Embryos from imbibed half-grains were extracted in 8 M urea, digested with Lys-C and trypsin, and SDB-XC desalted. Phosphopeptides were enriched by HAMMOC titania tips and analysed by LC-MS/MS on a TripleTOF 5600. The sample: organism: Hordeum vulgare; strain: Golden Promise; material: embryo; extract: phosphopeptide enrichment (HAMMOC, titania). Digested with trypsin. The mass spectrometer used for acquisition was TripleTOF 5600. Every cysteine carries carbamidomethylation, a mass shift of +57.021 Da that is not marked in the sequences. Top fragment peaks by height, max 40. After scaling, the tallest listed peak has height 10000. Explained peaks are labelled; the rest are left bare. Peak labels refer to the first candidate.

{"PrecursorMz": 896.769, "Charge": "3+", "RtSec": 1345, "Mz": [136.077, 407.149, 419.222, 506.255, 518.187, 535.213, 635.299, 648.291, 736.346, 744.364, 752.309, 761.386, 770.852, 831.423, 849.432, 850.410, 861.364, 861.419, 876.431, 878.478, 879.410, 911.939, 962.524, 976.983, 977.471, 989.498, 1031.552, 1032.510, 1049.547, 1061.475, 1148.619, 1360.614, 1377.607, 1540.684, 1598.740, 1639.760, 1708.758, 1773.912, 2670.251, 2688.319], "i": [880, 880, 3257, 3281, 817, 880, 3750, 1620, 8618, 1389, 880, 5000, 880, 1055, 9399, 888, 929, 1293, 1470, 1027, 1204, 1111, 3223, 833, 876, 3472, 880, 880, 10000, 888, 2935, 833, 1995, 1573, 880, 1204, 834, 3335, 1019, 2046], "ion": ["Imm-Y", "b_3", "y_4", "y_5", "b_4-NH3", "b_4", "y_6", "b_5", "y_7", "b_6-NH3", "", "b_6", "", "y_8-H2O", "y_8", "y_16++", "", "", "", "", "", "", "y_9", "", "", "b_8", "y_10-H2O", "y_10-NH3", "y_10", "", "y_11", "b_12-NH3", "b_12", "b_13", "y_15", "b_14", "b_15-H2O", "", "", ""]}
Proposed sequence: QDYQLIDITDDGYVSLLTESGNTK (prob. 0.99)
Modifications: none
Cleavages seen: 15 of 23
Precursor neutral mass: 2687.285 Da
Stretches of unproven order: Q1-Y3, D7-I8, D10-G12, G21-K24